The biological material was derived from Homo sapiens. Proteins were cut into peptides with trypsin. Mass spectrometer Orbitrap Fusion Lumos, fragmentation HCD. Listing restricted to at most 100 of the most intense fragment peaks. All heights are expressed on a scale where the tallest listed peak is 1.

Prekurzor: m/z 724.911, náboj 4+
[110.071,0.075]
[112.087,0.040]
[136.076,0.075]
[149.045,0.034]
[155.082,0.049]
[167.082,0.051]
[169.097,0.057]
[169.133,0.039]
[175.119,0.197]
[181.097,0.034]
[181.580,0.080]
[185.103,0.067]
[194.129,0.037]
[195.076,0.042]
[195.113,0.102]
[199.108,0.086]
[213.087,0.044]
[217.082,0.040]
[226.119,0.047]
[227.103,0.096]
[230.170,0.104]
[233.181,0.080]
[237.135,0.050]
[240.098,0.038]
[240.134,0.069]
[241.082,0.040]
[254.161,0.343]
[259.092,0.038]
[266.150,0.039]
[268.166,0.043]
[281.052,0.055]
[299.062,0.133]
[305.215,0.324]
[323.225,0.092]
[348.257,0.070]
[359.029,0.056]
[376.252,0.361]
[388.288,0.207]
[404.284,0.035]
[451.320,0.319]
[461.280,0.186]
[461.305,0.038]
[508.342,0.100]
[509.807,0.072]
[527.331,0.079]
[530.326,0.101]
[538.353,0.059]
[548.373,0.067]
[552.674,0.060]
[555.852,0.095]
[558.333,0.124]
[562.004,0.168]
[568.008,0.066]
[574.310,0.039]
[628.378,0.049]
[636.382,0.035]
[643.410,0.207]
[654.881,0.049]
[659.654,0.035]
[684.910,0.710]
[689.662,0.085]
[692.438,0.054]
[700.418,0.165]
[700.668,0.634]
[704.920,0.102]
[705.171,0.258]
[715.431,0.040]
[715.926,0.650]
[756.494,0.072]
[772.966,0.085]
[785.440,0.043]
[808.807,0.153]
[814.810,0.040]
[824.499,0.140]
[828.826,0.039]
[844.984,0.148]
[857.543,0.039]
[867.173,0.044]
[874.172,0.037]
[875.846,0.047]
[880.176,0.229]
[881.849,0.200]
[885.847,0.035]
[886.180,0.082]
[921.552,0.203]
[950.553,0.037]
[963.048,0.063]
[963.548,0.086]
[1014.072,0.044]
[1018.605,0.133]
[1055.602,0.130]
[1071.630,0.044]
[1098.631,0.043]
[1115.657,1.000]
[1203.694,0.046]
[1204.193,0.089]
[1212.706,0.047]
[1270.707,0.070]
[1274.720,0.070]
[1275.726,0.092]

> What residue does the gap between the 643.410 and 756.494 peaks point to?
The residue matching the gap of 113.084 is leucine or isoleucine (L/I), residue mass 113.084.

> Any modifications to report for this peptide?
Yes. The peptide carries the following: a TMTpro tag on the N-terminus and phosphorylation on S12.

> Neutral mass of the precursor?
Evaluating 4 × (m/z − 1.00728) gives 2895.615 Da.

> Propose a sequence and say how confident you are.
[TMTpro]-APGLLTPRPPGS[Phospho]PRPPPPVTPAALR [high]

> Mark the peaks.
112.087	immonium R-NH3
155.082	internal PG
169.097	internal PA
175.119	y1
181.097	internal TP-H2O
195.113	internal PP
199.108	internal TP
240.134	internal PAA
254.161	internal PR
268.166	internal PGL
305.215	intact tag
348.257	a1
376.252	b1
461.280	y9++
509.807	y10++
527.331	y5
530.326	b3
555.852	b8++
558.333	y11++
628.378	y6
636.382	y12++
643.410	b4
684.910	y13++
700.418	parent-H3PO4++++
715.926	b12-H3PO4++
756.494	b5
824.499	y8
844.984	y17-H3PO4++
857.543	b6
921.552	y9
1018.605	y10
1098.631	y11-NH3
1115.657	y11

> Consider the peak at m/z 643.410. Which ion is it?
m/z 643.410, ion b4, the first 4 residues (APGL), charge 1+.

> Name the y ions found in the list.
y1, y5, y6, y8, y9, y10, y11, y12 and y13.

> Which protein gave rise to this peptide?
Proline-rich protein 36 (PRR36, Q9H6K5), residues 21 to 45.

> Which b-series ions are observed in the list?
b1, b3, b4, b5, b6 and b8.